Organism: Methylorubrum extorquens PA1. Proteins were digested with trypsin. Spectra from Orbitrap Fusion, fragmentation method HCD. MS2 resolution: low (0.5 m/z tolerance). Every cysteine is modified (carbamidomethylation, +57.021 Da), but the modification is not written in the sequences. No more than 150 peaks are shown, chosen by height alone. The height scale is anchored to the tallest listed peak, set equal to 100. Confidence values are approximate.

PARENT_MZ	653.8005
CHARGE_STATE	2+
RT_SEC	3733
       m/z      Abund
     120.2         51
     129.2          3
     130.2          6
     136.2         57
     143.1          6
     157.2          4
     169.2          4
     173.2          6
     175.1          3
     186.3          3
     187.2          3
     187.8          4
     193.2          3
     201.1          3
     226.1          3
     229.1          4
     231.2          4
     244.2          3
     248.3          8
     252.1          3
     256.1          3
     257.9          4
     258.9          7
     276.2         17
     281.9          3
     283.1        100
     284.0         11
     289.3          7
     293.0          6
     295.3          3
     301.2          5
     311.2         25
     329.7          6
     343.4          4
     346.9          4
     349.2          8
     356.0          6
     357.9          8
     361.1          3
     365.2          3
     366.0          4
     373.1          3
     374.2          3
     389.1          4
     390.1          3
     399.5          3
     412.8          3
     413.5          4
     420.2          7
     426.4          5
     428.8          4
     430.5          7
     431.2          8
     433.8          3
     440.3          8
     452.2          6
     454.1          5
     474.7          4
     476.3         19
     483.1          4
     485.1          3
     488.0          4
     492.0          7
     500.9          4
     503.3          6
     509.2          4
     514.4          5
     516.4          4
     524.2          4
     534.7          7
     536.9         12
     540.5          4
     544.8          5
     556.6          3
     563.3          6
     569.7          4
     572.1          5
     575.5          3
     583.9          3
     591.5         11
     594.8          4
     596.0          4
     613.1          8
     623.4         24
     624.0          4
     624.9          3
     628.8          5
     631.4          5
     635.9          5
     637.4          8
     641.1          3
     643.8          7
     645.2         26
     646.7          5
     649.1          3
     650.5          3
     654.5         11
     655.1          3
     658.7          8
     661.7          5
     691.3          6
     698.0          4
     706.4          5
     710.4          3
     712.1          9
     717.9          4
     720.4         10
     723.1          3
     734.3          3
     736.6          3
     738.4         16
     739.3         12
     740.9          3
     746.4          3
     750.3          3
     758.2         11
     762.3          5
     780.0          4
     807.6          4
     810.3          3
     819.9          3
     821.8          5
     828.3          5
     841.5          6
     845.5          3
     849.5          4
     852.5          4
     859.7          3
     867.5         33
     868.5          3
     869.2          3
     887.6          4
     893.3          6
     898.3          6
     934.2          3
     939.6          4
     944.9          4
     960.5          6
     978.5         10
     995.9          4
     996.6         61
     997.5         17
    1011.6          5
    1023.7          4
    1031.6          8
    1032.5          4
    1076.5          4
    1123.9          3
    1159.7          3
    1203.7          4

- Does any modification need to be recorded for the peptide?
  Nope.

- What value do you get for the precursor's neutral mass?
  Neutral mass = 2 × (m/z − 1.00728) = 1305.586 Da.

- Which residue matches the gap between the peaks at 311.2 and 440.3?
  The two peaks differ by 129.1; this matches glutamate (E), residue mass 129.0.

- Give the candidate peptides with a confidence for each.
  1. FYEEDFSLTR [99%]

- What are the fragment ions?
  imm. Y 136.2 | y1 175.1 | y2 276.2 | a2 283.1 | b2 311.2 | b3 440.3 | y4 476.3 | y5 623.4 | y6-18 720.4 | y6 738.4 | y7 867.5 | y7 13C 868.5 | y8-18 978.5 | y8 996.6 | y8 13C 997.5

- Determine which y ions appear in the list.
  y1, y2, y4, y5, y6, y7 and y8.